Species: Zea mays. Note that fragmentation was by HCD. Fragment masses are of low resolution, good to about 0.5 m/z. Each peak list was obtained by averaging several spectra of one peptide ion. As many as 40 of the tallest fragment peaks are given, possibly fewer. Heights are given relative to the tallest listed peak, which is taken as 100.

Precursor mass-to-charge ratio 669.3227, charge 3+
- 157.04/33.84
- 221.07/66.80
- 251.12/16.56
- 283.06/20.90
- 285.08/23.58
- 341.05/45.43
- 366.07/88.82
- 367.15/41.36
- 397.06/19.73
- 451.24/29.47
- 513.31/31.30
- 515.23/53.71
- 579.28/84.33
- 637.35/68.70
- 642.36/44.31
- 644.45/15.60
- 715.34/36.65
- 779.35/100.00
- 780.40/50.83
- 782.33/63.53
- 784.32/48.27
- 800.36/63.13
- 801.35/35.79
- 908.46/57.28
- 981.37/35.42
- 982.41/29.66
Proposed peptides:
1. IDHIYTGPQDSSIVDAM[Oxidation]K (prob. 90%)
Matched intensity: 52% | Residues whose order the peaks leave open: I1-H3, I4-Y5, T6-G7, P8-Q9, D10-S11, S12-I13, V14-K18
Fragment matches: 366.07 b3, 451.24 a4, 513.31 b9^2, 579.28 y5, 642.36 b5, 779.35 y7, 780.40 y7+i, 782.33 b7-18, 800.36 b7, 801.35 b7+i, 981.37 y9